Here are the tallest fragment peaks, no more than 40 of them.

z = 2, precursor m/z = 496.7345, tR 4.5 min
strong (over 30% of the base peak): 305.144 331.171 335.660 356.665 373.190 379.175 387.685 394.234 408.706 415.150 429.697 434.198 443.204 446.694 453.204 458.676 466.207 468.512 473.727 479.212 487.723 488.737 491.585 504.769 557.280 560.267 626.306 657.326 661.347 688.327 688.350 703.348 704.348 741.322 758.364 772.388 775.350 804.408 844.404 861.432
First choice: MGTNRGASQA
Reliability: 0.99
Alternative assignments: none found
Modified residues: none; Formula: C37H65N15O15S; Calculated mass: 991.4505 Da; Mass error: +3.9 ppm; Intensity explained: 32%; Bond coverage: 6 of 9; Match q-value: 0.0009; Protein match: Transgelin-2 (Tagln2, Q9WVA4); Protein positions: 178-187; Residues the ladder does not order: N4-R5, G6-A7, Q9-A10
Matched peaks: 775.350 = b8; 688.327 = b7; 379.175 = b8-18(2+); 804.408 = y8; 844.404 = y9-17; 443.204 = b9-18(2+); 305.144 = y3; 335.660 = b7-18(2+); 487.723 = p-18(2+); 703.348 = y7; 861.432 = y9; 560.267 = b5

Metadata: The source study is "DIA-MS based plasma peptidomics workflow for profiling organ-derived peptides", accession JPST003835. Sample source (organism): Mus musculus. Conditions of this sample: material: kidney; extract: endogenous peptide extract. Was there a digestion step? No, the peptides were measured without protease treatment. Instrument for these spectra: timsTOF HT.